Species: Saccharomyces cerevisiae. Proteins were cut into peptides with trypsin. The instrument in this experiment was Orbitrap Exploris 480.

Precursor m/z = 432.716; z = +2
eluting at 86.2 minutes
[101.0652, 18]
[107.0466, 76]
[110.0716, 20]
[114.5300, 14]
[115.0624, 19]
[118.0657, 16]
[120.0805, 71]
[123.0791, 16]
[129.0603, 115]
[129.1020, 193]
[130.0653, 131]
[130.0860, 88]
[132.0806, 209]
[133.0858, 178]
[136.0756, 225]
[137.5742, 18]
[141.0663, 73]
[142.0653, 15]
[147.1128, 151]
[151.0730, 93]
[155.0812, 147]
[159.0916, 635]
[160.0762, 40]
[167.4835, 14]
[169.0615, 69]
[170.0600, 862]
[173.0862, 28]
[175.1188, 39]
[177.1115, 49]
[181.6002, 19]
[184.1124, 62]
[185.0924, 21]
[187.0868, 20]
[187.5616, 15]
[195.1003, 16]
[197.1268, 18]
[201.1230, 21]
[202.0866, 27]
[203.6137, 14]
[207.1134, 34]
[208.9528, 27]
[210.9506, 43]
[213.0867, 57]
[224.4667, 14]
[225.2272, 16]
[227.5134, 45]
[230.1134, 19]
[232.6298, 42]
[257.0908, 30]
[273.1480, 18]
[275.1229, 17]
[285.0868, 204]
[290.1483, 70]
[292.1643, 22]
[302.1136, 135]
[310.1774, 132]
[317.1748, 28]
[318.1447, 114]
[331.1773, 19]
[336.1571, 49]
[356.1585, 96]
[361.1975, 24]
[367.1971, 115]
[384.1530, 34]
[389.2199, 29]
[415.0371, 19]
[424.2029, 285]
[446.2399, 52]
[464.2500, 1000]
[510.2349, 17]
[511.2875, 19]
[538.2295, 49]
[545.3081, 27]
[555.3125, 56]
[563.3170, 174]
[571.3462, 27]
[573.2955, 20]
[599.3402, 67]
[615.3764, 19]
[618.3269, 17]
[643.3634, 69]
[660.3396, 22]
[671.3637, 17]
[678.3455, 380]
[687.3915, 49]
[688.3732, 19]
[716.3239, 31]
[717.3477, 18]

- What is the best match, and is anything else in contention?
  WDVPGYK, 99%

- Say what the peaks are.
  129.10 y(1)-H2O; 130.09 y(1)-NH3; 136.08 imm Y; 147.11 y(1); 155.08 internal-PG; 159.09 imm W; 197.13 internal-VP; 232.63 y(4)++; 292.16 y(2)-H2O; 302.11 b(2); 310.18 y(2); 318.14 internal-PGY; 367.20 y(3); 424.20 precursor-NH3++; 446.24 y(4)-H2O; 464.25 y(4); 563.32 y(5); 660.34 y(6)-H2O; 678.35 y(6)

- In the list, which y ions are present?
  y1, y2, y3, y4, y5 and y6.